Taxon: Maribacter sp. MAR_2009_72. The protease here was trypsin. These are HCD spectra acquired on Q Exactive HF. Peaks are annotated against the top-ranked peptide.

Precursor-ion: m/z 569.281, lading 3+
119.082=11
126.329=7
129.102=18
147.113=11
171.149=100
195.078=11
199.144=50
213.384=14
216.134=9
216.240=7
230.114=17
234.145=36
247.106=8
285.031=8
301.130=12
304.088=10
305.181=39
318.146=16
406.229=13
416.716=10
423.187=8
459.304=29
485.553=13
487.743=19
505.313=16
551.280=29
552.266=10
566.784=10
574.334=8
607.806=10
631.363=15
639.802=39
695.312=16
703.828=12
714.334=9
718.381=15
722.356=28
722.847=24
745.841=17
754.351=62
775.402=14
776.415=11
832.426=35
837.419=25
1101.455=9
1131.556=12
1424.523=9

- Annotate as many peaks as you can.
  y1-H2O at 129.10, y1 at 147.11, a2 at 171.15, b2 at 199.14, int TQ at 230.11, y9 2+ at 416.72, y4 at 459.30, y5 at 574.33, y6 at 631.36, y13 2+ at 639.80, y14-NH3 2+ at 695.31, y14 2+ at 703.83, y7 at 718.38, y15-CH4SO 2+ at 722.36, y15-NH3 2+ at 745.84, y15 2+ at 754.35, y8 at 775.40, y9 at 832.43, y12 at 1131.56

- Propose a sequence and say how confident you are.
  VVTQM[Oxidation]GNQGGSGDGVRK 99%

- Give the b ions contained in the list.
  b2.

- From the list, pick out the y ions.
  y1, y4, y5, y6, y7, y8, y9, y12, y13, y14 and y15.

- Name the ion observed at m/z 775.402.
  The peak at m/z 775.402 is the ion y8, which here means the last 8 residues (GSGDGVRK), charge 1+.